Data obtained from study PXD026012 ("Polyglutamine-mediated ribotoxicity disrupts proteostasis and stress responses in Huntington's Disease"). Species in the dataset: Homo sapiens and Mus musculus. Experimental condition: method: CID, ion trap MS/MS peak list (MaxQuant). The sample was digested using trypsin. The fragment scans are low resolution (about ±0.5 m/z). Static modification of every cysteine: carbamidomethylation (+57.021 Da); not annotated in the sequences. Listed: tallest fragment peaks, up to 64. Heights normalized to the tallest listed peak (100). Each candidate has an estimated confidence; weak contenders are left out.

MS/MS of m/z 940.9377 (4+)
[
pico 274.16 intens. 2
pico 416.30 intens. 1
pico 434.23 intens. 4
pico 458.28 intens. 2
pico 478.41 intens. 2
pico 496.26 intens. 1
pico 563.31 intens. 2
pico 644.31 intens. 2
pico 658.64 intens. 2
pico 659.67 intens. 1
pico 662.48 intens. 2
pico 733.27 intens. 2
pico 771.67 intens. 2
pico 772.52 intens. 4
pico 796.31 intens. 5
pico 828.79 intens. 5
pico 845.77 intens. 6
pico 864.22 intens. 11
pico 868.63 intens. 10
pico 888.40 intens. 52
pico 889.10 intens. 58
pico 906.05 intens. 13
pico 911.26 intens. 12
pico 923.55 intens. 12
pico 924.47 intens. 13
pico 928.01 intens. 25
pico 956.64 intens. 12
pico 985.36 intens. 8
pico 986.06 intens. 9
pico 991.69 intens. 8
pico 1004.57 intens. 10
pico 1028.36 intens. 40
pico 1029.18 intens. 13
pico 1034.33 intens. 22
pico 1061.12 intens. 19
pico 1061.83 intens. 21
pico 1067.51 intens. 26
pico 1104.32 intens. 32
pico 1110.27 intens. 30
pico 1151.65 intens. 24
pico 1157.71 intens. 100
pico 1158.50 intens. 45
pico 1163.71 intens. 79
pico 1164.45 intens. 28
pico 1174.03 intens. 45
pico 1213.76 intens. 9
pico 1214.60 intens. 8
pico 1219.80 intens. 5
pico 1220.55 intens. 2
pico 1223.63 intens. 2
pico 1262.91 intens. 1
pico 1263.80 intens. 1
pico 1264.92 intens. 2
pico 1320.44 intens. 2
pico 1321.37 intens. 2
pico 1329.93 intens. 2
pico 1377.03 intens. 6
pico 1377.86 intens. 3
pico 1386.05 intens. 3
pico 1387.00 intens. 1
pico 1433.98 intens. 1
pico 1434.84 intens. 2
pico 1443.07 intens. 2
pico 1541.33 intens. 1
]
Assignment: unidentified
Neutral mass: 3759.722 Da